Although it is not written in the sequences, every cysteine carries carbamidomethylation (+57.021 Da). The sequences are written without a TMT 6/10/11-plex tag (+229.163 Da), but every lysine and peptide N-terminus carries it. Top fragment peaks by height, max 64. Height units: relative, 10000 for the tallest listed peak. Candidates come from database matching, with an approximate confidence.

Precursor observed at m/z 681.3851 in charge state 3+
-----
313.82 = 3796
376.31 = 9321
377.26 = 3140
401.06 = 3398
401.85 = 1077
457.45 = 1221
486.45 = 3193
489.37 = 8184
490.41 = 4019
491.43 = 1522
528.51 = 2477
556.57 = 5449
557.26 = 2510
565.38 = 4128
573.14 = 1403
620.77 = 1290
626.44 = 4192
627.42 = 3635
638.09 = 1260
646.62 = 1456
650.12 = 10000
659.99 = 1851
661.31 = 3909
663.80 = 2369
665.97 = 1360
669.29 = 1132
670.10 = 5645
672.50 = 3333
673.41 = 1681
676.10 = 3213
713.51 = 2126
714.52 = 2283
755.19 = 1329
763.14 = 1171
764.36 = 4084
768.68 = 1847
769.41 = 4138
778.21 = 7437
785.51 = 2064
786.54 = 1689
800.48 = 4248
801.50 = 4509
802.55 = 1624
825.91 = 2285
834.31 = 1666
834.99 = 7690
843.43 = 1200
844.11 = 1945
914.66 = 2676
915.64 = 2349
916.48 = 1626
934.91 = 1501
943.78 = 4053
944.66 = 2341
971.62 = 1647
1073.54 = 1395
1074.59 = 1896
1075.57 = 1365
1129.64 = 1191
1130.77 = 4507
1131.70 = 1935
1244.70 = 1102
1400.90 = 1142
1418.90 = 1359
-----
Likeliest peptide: QWQIEGTGISSHLK, 99%
Elemental formula: C86[13C]8H150N22[15N]2O26; Calculated mass: 2041.1362 Da; Error: -1.3 ppm; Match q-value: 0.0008; Observed mass: 2041.133 Da
Explained peaks:
y3++	313.82
y1	376.31
y1 isotope	377.26
y5++	401.06
y6++	457.45
y2	489.37
y3	626.44
b3	672.50
b3 isotope	673.41
y4	713.51
b4	785.51
y5	800.48
b13++ or y13-H2O++	834.31
y13++	843.43
b5	914.66
b6	971.62
b8	1129.64

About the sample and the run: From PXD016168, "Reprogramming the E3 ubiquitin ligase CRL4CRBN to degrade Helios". Organism(s): Homo sapiens. The sample: run type: fraction series; strain: Jurkat; material: cells; health: T-cell acute lymphoblastic leukemia cell line; time: 4 hours; tmt channels: vehicle (DMSO) x3, ALV1 1 µM, ALV2 1 µM; fraction: 11. The digesting enzyme was trypsin. Instrument: Orbitrap Fusion Lumos (fragmentation by CID). Low-resolution MS/MS; allow 0.5 m/z on fragment masses.